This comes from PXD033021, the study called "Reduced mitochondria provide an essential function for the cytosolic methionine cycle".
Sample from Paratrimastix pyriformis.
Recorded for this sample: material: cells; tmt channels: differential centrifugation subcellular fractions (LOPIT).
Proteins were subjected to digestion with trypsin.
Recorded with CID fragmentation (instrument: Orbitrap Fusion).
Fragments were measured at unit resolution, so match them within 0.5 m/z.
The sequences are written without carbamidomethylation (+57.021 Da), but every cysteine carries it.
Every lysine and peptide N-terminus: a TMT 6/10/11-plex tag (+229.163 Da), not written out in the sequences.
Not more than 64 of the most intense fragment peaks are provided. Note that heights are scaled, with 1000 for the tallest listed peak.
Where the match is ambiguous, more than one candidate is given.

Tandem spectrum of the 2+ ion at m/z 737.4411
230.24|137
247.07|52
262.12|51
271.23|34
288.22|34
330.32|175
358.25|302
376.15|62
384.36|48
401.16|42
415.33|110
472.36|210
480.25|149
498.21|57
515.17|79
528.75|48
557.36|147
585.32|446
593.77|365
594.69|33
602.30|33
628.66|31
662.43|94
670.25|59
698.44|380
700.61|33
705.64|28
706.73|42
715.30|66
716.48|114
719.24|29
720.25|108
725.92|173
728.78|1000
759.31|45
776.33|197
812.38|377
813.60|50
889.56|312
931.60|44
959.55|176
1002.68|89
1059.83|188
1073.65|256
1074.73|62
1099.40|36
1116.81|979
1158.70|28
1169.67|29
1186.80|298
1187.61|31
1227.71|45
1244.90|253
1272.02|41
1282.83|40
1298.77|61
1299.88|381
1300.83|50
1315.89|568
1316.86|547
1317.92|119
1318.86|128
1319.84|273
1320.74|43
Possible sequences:
  QGGILNFNLLR (0.99)
Monoisotopic mass: 1472.8666 Da | Precursor mass error: +0.7 ppm | Bond coverage: 10 of 10 | Source protein: Molybdenum cofactor sulfurase (PAPYR_3385, A0ABQ8US68) | Taxon: Paratrimastix pyriformis | Neutral mass: 1472.868 Da | Residues the ladder does not order: none
Peak annotations: 288.22: y2, 401.16: y3, 515.17: y4, 662.43: y5, 776.33: y6, 889.56: y7, 1002.68: y8, 1059.83: y9, 1116.81: y10, 358.25: b1, 415.33: b2, 472.36: b3, 585.32: b4, 698.44: b5, 812.38: b6, 959.55: b7, 1073.65: b8, 1186.80: b9, 1299.88: b10, 271.23: y2-NH3, 384.36: y3-NH3, 498.21: y4-NH3, 759.31: y6-NH3, 1169.67: b9-NH3, 1282.83: b10-NH3, 330.32: a1, 557.36: a4, 931.60: a7, 1158.70: a9, 728.78: p-H2O 2+, 1074.73: b8 isotope, 1187.61: b9 isotope, 1300.83: b10 isotope